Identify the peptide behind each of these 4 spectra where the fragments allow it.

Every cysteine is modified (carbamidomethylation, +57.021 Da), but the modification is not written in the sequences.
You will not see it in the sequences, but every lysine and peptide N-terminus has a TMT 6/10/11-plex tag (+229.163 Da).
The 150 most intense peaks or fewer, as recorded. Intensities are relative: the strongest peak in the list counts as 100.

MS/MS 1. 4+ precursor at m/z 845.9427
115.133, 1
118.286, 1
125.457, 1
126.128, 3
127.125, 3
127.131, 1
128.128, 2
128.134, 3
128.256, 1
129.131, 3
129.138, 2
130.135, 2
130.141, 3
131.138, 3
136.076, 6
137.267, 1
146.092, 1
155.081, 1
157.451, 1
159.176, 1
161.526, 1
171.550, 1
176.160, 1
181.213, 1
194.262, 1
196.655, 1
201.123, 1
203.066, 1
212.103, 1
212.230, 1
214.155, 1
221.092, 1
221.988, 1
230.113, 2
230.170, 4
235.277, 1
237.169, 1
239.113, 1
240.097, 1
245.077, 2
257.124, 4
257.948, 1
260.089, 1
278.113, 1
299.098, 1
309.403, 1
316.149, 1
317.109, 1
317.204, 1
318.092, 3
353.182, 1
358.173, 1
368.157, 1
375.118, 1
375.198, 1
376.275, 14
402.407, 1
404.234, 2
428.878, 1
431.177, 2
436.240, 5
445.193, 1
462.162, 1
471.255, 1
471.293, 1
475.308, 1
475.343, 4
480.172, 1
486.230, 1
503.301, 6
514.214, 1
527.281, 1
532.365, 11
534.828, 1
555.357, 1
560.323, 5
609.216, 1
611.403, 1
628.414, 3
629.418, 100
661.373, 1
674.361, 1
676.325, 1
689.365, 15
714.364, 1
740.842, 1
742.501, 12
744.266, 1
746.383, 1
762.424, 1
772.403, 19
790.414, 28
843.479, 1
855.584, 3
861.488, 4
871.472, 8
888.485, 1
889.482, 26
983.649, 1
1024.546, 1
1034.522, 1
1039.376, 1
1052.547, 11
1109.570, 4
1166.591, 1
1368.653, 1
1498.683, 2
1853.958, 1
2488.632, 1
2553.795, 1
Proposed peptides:
  SSVGETVYGGSDELSDDITQQQLLPGVK, confident
Protein match: Transcription elongation factor SPT5 (SUPT5H, O00267)
Species: Homo sapiens
Ions assigned: reporter ion (126.128); reporter ion (127.125); reporter ion (127.131); reporter ion (128.128); reporter ion (128.134); reporter ion (129.131); reporter ion (129.138); reporter ion (130.135); reporter ion (130.141); reporter ion (131.138); immonium Y (136.076); internal PG (155.081); internal TV (201.123); internal SD (203.066); internal TQ-H2O (212.103); internal YG (221.092); internal TQ (230.113); whole tag (230.170); internal DE (245.077); internal QQ (257.124); internal GSD (260.089); internal YGG (278.113); internal LSD (316.149); internal GGSD (317.109); b1 (317.204); internal SDD (318.092); internal TQQ (358.173); y1 (376.275); b2 (404.234); internal LSDD (431.177); internal SDEL (445.193); internal ITQQ (471.255); a3 (475.308); y2 (475.343); internal TQQQ (486.230); b3 (503.301); y3 (532.365); b4 (560.323); y4-H2O (611.403); y4 (629.418); a5 (661.373); b5 (689.365); y5 (742.501); a6 (762.424); b6-H2O (772.403); b6 (790.414); y6 (855.584); a7 (861.488); b7-H2O (871.472); b7 (889.482); y7 (983.649); a8 (1024.546); b8 (1052.547); b9 (1109.570); b10 (1166.591); b12 (1368.653)

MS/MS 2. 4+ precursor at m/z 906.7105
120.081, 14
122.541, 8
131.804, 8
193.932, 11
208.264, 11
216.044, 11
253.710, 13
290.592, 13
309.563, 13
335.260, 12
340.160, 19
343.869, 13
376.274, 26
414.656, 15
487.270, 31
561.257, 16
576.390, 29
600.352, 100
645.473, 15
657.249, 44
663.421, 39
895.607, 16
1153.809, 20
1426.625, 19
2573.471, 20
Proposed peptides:
  EQLPPMSEDFLLDALSEDFSGPQNASSLK, possible
Ions assigned: immonium F (120.081); internal PQN (340.160); y1 (376.274); b2 (487.270); y3 (576.390); b3 (600.352); internal PPMSED (657.249); y4 (663.421)

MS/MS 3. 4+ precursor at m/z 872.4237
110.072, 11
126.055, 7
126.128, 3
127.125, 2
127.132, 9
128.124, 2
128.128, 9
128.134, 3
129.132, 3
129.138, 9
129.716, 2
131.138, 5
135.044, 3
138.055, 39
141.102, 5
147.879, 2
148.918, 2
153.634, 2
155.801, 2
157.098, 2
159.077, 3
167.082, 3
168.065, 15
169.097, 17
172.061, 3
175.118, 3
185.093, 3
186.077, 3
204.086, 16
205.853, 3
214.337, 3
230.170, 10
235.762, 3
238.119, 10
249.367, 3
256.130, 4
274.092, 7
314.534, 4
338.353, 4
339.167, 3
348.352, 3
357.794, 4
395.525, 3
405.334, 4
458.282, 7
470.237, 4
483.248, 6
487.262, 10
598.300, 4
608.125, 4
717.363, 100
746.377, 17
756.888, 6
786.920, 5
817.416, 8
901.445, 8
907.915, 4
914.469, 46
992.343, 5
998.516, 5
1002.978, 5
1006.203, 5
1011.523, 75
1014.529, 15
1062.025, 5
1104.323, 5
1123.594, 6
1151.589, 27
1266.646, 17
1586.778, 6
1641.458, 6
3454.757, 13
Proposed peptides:
  VESGDPSLHPPPS[Phospho]PGTPSATPASPPASATPSQR, unlikely
  VESGDPSLHPPPSPGT[Phospho]PSATPASPPASATPSQR, unlikely
  VESGDPSLHPPPSPGTPSAT[Phospho]PASPPASATPSQR, unlikely
  VESGDPSLHPPPSPGTPS[Phospho]ATPASPPASATPSQR, unlikely
Positional isomers that this scan does not fully resolve.
Protein match: Taperin (TPRN, Q4KMQ1)
Species: Homo sapiens
Ions assigned, assuming the first: immonium H (110.072); reporter ion (126.128); reporter ion (127.125); reporter ion (127.132); reporter ion (128.124); reporter ion (128.128); reporter ion (128.134); reporter ion (129.132); reporter ion (129.138); reporter ion (131.138); internal PA-CO (141.102); internal PS-CO (157.098); internal GT (159.077); internal PS-H2O (167.082); internal PA (169.097); y1 (175.118); internal PS (185.093); whole tag (230.170); internal PGT-H2O (238.119); internal PGT (256.130); b2 (458.282); y4-NH3 (470.237); y4 (487.262); b5 (717.363); y7 (746.377); y8 (817.416); b7 (901.445); y9 (914.469); y10 (1011.523); b8 (1014.529); b20-H3PO4^2 (1062.025); a9 (1123.594); b9 (1151.589); y13 (1266.646)

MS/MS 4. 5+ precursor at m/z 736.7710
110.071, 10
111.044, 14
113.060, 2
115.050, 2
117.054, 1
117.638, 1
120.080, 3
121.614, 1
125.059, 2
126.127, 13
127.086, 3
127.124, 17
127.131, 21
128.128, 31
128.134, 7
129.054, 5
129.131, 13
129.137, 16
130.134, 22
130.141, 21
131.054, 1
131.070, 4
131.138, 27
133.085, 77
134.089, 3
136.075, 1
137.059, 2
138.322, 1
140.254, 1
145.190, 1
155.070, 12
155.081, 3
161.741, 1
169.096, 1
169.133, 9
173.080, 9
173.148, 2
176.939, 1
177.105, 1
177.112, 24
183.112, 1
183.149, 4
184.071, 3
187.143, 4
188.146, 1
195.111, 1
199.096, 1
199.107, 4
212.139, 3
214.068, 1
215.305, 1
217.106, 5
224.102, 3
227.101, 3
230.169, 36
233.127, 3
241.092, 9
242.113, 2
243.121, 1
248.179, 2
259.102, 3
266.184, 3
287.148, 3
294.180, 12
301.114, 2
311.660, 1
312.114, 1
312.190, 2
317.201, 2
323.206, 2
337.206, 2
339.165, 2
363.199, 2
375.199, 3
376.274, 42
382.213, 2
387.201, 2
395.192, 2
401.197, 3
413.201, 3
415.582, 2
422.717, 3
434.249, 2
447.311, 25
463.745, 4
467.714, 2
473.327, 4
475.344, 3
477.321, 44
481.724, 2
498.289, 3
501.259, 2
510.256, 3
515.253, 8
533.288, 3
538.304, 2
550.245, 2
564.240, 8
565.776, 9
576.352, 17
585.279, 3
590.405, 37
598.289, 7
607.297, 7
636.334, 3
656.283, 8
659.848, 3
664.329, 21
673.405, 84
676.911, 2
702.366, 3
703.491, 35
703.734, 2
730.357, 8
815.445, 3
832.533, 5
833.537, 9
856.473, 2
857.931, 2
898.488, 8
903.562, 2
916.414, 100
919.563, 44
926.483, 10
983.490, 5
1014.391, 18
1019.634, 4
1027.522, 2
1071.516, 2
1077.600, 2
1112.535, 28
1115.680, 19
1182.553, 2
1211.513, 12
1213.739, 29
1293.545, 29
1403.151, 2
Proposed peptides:
  SFS[Phospho]MHDLTTIQGDEPVGQRPYQPLPEAK, probable
Protein match: Receptor expression-enhancing protein 3 (REEP3, Q6NUK4)
Species: Homo sapiens
Ions assigned: immonium H (110.071); immonium F (120.080); reporter ion (126.127); reporter ion (127.124); reporter ion (127.131); reporter ion (128.128); reporter ion (128.134); reporter ion (129.131); reporter ion (129.137); reporter ion (130.134); reporter ion (130.141); reporter ion (131.138); immonium Y (136.075); whole tag (230.169); internal QGD (301.114); b1 (317.201); y4^2 (337.206); y1 (376.274); b5-H3PO4^2 (401.197); y2 (447.311); b7-H3PO4^2 (515.253); b3-H3PO4 (533.288); y12^3 (538.304); b7^2 (564.240); b8-H3PO4^2 (565.776); y3 (576.352); b9-H2O^2 (656.283); b4-H3PO4 (664.329); y4 (673.405); b6-H3PO4 (916.414); b6 (1014.391)

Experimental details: The biological source of the sample is Homo sapiens. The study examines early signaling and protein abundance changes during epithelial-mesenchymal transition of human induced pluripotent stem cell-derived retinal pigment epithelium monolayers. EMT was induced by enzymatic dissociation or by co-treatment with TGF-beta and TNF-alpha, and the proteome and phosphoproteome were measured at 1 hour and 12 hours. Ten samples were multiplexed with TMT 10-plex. Proteins were subjected to digestion with trypsin. Measured on Q Exactive. These are deconvoluted peaks, so an ion of higher charge, the precursor included, can appear at its 1+ m/z.